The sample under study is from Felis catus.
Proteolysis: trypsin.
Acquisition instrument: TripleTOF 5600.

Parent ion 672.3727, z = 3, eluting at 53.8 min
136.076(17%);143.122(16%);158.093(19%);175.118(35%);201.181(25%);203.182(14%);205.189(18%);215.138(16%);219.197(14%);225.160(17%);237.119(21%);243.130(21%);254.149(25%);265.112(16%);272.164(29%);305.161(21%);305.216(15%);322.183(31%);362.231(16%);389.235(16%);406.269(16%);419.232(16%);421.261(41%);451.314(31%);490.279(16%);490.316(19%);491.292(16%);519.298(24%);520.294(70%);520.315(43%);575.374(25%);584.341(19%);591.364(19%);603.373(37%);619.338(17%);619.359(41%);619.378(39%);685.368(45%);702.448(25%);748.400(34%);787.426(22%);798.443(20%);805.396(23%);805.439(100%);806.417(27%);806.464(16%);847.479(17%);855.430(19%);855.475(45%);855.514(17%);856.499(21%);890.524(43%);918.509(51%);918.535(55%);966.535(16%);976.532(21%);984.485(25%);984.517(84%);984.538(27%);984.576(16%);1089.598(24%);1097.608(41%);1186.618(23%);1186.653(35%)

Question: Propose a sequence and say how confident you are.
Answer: (itraq8)-TNVEGLLEGLTYVFR
Probability: 0.99

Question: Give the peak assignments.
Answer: y1 at 175.118, y2 at 322.183, y3 at 421.261, y5 at 685.368, y6 at 798.443, y7 at 855.475, y8 at 984.517, y9 at 1097.608, b2 at 520.294, b3 at 619.378, b4 at 748.400, b5 at 805.439, b6 at 918.509, y1-NH3 at 158.093, y2-NH3 at 305.161, y7-H2O++ at 419.232, b5-H2O at 787.426, a6 at 890.524, int LT at 215.138, immonium Y at 136.076, intact tag at 305.216

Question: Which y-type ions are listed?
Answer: y1, y2, y3, y5, y6, y7, y8 and y9.

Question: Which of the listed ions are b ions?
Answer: b2, b3, b4, b5 and b6.

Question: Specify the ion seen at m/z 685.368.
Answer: The signal at m/z 685.368 corresponds to y5, namely the last 5 residues (TYVFR), charge 1+.